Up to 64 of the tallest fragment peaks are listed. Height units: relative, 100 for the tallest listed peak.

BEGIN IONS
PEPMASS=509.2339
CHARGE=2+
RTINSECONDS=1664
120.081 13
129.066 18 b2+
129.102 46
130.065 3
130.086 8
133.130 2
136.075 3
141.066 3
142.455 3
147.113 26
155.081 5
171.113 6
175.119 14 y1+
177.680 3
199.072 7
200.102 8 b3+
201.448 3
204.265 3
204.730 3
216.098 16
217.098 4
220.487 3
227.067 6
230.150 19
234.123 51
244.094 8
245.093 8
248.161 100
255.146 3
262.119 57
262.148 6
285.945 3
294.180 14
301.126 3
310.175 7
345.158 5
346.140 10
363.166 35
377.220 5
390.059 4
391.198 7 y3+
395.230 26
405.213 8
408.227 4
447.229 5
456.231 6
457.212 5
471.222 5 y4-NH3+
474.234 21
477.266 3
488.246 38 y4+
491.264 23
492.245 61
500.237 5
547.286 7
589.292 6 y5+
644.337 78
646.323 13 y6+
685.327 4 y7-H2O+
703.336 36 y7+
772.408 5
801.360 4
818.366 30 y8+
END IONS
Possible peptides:
  AGADGGTPTDR: 0.99
Elemental formula: C39H64N14O18 | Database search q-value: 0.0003 | Source protein: Zinc finger CCCH domain-containing protein 4 (ZC3H4, Q9UPT8) | Residues: 1204-1214 | Measured neutral mass: 1016.453 Da

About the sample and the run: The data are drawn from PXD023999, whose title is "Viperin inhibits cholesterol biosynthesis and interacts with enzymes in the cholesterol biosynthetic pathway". The analysed material came from Homo sapiens. Peptides were produced with trypsin as the protease. Mass spectrometer Orbitrap Fusion, fragmentation HCD.